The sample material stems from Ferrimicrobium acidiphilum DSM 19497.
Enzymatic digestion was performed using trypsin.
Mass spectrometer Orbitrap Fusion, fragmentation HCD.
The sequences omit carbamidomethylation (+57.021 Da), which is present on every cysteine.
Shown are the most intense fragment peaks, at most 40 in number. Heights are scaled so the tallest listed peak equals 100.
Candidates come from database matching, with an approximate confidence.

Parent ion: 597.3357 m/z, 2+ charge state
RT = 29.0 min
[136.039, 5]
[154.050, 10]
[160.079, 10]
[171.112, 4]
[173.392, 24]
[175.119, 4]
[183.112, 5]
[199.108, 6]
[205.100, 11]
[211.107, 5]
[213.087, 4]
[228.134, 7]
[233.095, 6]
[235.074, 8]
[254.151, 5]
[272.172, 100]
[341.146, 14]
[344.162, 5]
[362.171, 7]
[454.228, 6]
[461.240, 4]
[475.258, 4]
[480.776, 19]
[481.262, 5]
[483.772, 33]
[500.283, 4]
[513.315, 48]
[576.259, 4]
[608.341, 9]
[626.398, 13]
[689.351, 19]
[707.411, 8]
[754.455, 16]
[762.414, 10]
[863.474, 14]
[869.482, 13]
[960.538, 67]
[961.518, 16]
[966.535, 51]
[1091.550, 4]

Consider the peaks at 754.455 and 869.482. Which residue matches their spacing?
Difference 115.027, in line with aspartate (D) (residue mass 115.027).

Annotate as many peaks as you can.
- y1 +R, 175.119
- y5, 513.315
- y6 +L, 626.398
- y7 +Q, 754.455
- y8 +D, 869.482
- y9 +P, 966.535
- y9 2+, 483.772
- b2 +LN, 228.134
- y9-NH3 2+, 475.258
- b2-NH3, 211.107
- int(PDQ), 341.146
- int(PDQL), 454.228

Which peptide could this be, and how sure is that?
LNPDQLPLGAR
Assignment confidence: 99%
Not ruled out: -

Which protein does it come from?
Precorrin-6Y C(5,15)-methyltransferase [decarboxylating] (cobL, A0A0D8FXS5), residues 253 to 263.

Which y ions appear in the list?
y1, y5, y6, y7, y8 and y9.

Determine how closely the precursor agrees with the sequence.
The mass error is +0.4 ppm, as the calculated m/z is 597.3355.

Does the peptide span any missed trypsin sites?
Missed sites: 0.